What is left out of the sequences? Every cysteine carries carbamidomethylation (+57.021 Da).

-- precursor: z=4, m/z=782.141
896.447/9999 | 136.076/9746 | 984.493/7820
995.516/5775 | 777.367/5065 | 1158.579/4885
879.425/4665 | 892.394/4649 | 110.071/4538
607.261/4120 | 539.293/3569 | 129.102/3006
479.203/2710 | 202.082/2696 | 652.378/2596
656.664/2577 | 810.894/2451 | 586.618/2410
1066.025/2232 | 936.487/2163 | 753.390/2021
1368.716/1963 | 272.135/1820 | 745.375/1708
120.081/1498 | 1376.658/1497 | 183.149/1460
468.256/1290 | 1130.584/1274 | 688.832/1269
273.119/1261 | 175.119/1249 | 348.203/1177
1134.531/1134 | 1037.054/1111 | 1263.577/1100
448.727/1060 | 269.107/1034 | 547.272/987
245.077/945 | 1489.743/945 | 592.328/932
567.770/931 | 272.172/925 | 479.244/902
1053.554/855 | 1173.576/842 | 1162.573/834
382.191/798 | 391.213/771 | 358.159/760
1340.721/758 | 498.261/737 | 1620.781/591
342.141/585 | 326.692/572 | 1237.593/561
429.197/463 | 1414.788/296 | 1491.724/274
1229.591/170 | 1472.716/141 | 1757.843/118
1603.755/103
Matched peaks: 175.119: y1 +R, 479.203: y4 +GSC, 607.261: y5 +Q, 777.367: y7 +GI, 892.394: y8 +D, 1134.531: y10 +NK, 567.770: y10^2+, 1263.577: y11 +E, 1376.658: y12 +L, 688.832: y12^2+, 1489.743: y13 +I, 745.375: y13^2+, 1620.781: y14 +M, 810.894: y14^2+, 1757.843: y15 +H, 879.425: y15^2+, 586.618: y15^3+, 984.493: y17^2+ +PI, 656.664: y17^3+, 1066.025: y18^2+ +Y, 1237.593: y21^2+ +EDV, 272.135: b2 +RD, 468.256: b4 +PV, 539.293: b5 +A, 652.378: b6 +L, 326.692: b6^2+, 391.213: b7^2+ +E, 896.447: b8 +D, 448.727: b8^2+, 995.516: b9 +V, 498.261: b9^2+, 1158.579: b10 +Y, 1368.716: b12 +PI, 753.390: b13^2+ +H, 1472.716: y13-NH3, 1603.755: y14-NH3, 1130.584: a10, 1340.721: a12, 245.077: int. ED, 269.107: int. HM, 273.119: int. QGS, 348.203: int. PIH, 358.159: int. LED, 382.191: int. IHM, 429.197: int. ALED, 479.244: int. PIHM, 592.328: int. PIHMI, 110.071: imm(H), 136.076: imm(Y)
Peptide candidates:
1. RDPVALEDVYPIHMILENKDGIQGSCR, 0.99
Modifications: only the fixed ones; Calculated mass: 3124.5434 Da; Matched intensity: 86%; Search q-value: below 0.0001; Protein match: General transcription factor 3C polypeptide 1 (GTF3C1, Q12789); Measured neutral mass: 3124.535 Da; Order taken from the database: R1-D2, P3-V4, P11-I12, N18-K19, G21-I22, G24-C26

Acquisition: Species sampled: Homo sapiens. Cleavage enzyme: trypsin. Precursors were fragmented using HCD.